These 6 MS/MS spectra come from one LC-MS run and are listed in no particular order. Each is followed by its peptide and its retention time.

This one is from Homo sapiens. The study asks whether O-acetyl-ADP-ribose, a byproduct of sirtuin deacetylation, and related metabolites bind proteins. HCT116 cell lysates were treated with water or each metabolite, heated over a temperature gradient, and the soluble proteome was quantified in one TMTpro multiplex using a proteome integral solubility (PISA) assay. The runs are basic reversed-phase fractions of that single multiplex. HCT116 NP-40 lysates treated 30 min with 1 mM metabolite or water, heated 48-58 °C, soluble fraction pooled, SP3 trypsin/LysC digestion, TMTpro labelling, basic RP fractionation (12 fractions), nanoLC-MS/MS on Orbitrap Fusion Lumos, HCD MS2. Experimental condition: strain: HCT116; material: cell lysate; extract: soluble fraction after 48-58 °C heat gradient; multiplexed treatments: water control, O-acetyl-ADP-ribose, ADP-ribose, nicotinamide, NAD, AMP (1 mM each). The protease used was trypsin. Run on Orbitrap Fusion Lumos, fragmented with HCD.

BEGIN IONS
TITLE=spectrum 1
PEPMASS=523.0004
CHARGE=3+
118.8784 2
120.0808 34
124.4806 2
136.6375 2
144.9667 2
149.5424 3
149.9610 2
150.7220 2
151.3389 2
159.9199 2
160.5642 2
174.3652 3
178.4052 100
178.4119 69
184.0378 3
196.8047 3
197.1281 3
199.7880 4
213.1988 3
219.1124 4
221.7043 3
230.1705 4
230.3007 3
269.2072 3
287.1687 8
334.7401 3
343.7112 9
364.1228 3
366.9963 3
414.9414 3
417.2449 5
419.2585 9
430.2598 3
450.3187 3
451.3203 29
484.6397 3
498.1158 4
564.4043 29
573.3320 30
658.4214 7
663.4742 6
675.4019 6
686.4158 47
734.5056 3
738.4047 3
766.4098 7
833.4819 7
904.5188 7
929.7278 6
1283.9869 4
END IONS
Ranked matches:
- [+304.2071]-NPGIFAVLK[+304.2071]	firm, 99%
Annotation: 451.3203: y1 | 564.4043: y2 | 663.4742: y3 | 734.5056: y4 | 419.2585: b1 | 573.3320: b3 | 686.4158: b4 | 833.4819: b5 | 904.5188: b6 | 658.4214: a4 | 120.0808: imm F
RT (min): 81.3

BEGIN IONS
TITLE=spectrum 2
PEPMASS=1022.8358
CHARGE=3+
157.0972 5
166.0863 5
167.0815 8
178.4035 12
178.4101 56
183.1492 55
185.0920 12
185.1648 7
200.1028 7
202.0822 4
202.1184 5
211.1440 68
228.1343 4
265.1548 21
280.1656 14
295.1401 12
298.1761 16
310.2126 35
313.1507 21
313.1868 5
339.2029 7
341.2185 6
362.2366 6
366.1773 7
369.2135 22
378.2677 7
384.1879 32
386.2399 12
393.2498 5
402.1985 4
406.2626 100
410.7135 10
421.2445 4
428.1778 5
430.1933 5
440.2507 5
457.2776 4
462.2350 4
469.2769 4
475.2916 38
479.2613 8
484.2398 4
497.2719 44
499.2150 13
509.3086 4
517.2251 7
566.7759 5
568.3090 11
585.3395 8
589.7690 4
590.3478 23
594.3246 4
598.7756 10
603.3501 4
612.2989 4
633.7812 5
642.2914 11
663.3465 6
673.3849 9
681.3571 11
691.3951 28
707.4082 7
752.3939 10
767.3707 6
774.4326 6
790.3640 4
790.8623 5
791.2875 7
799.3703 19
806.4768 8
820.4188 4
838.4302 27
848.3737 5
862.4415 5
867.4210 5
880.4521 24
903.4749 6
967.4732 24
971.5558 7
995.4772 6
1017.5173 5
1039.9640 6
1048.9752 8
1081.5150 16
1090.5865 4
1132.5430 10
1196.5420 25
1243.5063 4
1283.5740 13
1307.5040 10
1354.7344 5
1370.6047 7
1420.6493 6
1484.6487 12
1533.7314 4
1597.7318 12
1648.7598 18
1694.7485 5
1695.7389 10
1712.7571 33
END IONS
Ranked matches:
- [+304.2071]-TPSTM[+15.9949]ENDSSNLDPSQAPSLAQPLVF	firm, 99%
Annotation: 166.0863: y1 | 265.1548: y2 | 475.2916: y4 | 603.3501: y5 | 971.5558: y9 | 1354.7344: y13 | 406.2626: b1 | 590.3478: b3 | 691.3951: b4 | 838.4302: b5 | 967.4732: b6 | 1081.5150: b7 | 1196.5420: b8 | 1283.5740: b9 | 1370.6047: b10 | 1484.6487: b11 | 1597.7318: b12 | 1712.7571: b13 | 457.2776: y4-H2O | 673.3849: b4-H2O | 774.4326: b5-CH4SO | 820.4188: b5-H2O | 903.4749: b6-CH4SO | 1017.5173: b7-CH4SO | 1132.5430: b8-CH4SO | 1420.6493: b11-CH4SO | 1533.7314: b12-CH4SO | 1648.7598: b13-CH4SO | 1694.7485: b13-H2O | 1695.7389: b13-NH3 | 378.2677: a1 | 280.1656: int PSL-H2O | 295.1401: int PSQ-H2O | 298.1761: int PSL | 310.2126: int PLV | 313.1507: int PSQ | 313.1868: int LAQ | 339.2029: int QPL | 369.2135: int APSL | 384.1879: int PSQA | 402.1985: int SSNL | 428.1778: int DPSQ | 430.1933: int SNLD | 497.2719: int PSLAQ | 594.3246: int PSLAQP
RT (min): 84.1

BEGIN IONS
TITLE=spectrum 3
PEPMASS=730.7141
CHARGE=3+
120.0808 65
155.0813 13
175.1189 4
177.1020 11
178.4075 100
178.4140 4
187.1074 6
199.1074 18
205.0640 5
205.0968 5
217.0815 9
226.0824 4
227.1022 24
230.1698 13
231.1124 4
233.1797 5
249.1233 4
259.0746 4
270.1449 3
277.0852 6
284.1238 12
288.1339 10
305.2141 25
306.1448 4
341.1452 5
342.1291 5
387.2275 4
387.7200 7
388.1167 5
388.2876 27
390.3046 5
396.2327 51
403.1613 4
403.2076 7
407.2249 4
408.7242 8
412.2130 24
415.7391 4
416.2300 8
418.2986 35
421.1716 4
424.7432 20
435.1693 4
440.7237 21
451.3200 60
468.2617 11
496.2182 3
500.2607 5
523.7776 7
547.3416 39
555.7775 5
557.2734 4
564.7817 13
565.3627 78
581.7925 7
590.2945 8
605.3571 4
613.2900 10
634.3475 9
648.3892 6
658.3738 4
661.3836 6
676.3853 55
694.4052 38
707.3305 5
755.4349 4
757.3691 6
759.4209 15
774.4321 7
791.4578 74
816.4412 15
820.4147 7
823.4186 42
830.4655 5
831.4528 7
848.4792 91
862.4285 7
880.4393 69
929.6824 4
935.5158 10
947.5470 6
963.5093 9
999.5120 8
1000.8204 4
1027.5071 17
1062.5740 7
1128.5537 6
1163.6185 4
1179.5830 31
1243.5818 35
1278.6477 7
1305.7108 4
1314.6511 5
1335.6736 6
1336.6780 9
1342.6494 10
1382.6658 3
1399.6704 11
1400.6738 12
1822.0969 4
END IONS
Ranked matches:
- [+304.2071]-LEEM[+15.9949]GFTDVGPENK[+304.2071]	firm, 99%
Annotation: 451.3200: y1 | 565.3627: y2 | 694.4052: y3 | 791.4578: y4 | 396.2327: y4^2+ | 848.4792: y5 | 424.7432: y5^2+ | 947.5470: y6 | 1062.5740: y7 | 1163.6185: y8 | 418.2986: b1 | 547.3416: b2 | 676.3853: b3 | 823.4186: b4 | 880.4393: b5 | 1027.5071: b6 | 1128.5537: b7 | 1243.5818: b8 | 1342.6494: b9 | 1399.6704: b10 | 774.4321: y4-NH3 | 387.2275: y4-H2O^2+ | 387.7200: y4-NH3^2+ | 830.4655: y5-H2O | 831.4528: y5-NH3 | 415.7391: y5-H2O^2+ | 416.2300: y5-NH3^2+ | 658.3738: b3-H2O | 759.4209: b4-CH4SO | 816.4412: b5-CH4SO | 862.4285: b5-H2O | 963.5093: b6-CH4SO | 1179.5830: b8-CH4SO | 1278.6477: b9-CH4SO | 1335.6736: b10-CH4SO | 390.3046: a1 | 648.3892: a3 | 999.5120: a6 | 1314.6511: a9 | 155.0813: int GP | 177.1020: int GF-CO | 199.1074: int PE-CO | 205.0640: int M[+15.9949]G | 205.0968: int GF | 217.0815: int TD | 227.1022: int PE | 231.1124: int FT-H2O | 249.1233: int FT | 259.0746: int EM[+15.9949]-H2O | 277.0852: int EM[+15.9949] | 284.1238: int GPE | 288.1339: int GFT-H2O | 306.1448: int GFT | 341.1452: int PEN | 421.1716: int GFTD | 120.0808: imm F | 305.2141: whole tag | 1336.6780: b10-CH4SO M+1 | 1400.6738: b10 M+1
RT (min): 39.4

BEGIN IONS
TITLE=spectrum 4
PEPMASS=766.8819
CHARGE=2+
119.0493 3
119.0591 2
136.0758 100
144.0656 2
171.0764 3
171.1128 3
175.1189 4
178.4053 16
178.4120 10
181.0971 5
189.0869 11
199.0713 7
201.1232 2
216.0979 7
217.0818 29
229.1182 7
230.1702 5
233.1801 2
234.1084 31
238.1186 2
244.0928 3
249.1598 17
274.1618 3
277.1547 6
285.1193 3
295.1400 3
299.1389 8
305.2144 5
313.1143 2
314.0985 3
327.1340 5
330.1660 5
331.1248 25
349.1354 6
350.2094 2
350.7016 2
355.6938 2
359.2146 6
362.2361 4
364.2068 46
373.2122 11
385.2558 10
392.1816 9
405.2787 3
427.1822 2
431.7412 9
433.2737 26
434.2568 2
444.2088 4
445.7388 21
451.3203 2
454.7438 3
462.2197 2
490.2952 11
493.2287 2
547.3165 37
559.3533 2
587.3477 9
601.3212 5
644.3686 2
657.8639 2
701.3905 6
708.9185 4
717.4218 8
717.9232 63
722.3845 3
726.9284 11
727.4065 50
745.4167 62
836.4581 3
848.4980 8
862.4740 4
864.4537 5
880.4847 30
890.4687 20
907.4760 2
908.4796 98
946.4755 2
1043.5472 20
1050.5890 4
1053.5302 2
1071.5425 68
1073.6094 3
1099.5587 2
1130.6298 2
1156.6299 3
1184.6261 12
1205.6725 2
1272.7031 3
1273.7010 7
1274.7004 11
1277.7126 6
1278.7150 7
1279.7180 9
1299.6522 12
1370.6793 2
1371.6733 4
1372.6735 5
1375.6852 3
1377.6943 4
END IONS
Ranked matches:
- [+304.2071]-QGGPTYYIDTN	firm, 99%
Annotation: 234.1084: y2 | 349.1354: y3 | 462.2197: y4 | 433.2737: b1 | 490.2952: b2 | 547.3165: b3 | 644.3686: b4 | 745.4167: b5 | 908.4796: b6 | 1071.5425: b7 | 1184.6261: b8 | 1299.6522: b9 | 216.0979: y2-H2O | 217.0818: y2-NH3 | 331.1248: y3-H2O | 444.2088: y4-H2O | 727.4065: b5-H2O | 890.4687: b6-H2O | 1053.5302: b7-H2O | 405.2787: a1 | 717.4218: a5 | 880.4847: a6 | 1043.5472: a7 | 1156.6299: a8 | 201.1232: int ID-CO | 229.1182: int ID | 249.1598: int YI-CO | 277.1547: int YI | 299.1389: int YY-CO | 327.1340: int YY | 330.1660: int IDT | 392.1816: int YID | 493.2287: int YIDT | 136.0758: imm Y | 305.2144: whole tag
RT (min): 25.9

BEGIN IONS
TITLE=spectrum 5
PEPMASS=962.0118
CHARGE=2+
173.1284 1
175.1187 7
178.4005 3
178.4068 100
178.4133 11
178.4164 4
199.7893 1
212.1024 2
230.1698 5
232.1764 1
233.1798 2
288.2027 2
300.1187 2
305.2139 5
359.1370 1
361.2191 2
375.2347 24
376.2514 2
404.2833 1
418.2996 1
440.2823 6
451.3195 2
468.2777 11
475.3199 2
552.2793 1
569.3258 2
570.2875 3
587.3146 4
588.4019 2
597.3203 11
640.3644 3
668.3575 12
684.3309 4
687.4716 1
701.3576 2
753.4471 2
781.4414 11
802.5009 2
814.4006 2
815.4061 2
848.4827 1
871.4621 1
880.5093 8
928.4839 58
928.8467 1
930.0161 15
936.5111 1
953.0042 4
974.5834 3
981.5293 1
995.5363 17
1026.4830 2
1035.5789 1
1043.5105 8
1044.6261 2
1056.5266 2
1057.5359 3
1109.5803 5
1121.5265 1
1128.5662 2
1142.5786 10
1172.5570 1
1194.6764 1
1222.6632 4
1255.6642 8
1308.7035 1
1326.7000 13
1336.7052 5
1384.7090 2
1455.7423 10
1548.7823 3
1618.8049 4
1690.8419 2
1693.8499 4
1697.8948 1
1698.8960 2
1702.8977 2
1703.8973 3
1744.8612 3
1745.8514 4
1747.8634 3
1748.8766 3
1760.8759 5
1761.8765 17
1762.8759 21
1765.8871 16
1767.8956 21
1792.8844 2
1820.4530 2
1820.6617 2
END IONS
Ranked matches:
- [+304.2071]-YEAIVDGGINPDSLR	firm, 99%
Annotation: 175.1187: y1 | 288.2027: y2 | 375.2347: y3 | 587.3146: y5 | 701.3576: y6 | 871.4621: y8 | 928.4839: y9 | 1043.5105: y10 | 1142.5786: y11 | 1255.6642: y12 | 1326.7000: y13 | 1455.7423: y14 | 468.2777: b1 | 597.3203: b2 | 668.3575: b3 | 781.4414: b4 | 880.5093: b5 | 995.5363: b6 | 1109.5803: b8 | 1222.6632: b9 | 1336.7052: b10 | 1548.7823: b12 | 570.2875: y5-NH3 | 684.3309: y6-NH3 | 1026.4830: y10-NH3 | 1618.8049: b13-NH3 | 440.2823: a1 | 569.3258: a2 | 640.3644: a3 | 753.4471: a4 | 1308.7035: a10 | 953.0042: p-H2O^2+ | 212.1024: int NP | 300.1187: int PDS | 305.2139: whole tag
RT (min): 57.2

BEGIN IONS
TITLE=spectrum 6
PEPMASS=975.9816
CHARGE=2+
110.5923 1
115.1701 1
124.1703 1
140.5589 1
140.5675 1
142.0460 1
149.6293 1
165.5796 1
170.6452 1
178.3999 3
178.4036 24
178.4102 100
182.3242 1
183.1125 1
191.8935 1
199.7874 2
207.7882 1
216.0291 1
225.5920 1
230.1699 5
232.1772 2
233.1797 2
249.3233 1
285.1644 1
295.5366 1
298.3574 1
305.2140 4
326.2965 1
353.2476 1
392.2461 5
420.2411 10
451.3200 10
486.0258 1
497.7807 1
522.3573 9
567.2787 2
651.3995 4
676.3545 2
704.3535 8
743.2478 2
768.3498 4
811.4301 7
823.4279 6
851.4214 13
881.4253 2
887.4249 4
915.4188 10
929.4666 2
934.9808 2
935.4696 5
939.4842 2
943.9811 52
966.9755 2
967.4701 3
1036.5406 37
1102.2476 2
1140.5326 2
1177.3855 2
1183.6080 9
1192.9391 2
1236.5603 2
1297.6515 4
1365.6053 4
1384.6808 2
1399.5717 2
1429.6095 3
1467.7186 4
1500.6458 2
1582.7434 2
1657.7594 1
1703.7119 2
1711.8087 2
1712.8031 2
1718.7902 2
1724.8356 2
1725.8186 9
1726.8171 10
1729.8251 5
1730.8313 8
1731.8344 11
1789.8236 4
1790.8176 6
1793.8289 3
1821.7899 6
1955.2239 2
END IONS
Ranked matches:
- [+304.2071]-DM[+15.9949]SNFPQC[+57.0215]EAK[+304.2071]	firm, 99%
Annotation: 451.3200: y1 | 522.3573: y2 | 651.3995: y3 | 811.4301: y4 | 939.4842: y5 | 1036.5406: y6 | 1183.6080: y7 | 1297.6515: y8 | 1384.6808: y9 | 420.2411: b1 | 567.2787: b2 | 768.3498: b4 | 915.4188: b5 | 1140.5326: b7 | 1429.6095: b9 | 1500.6458: b10 | 1467.7186: y10-CH4SO | 704.3535: b4-CH4SO | 851.4214: b5-CH4SO | 1236.5603: b8-CH4SO | 1365.6053: b9-CH4SO | 392.2461: a1 | 887.4249: a5 | 943.9811: p-CH4SO^2+ | 966.9755: p-H2O^2+ | 967.4701: p-NH3^2+ | 305.2140: whole tag
RT (min): 15.6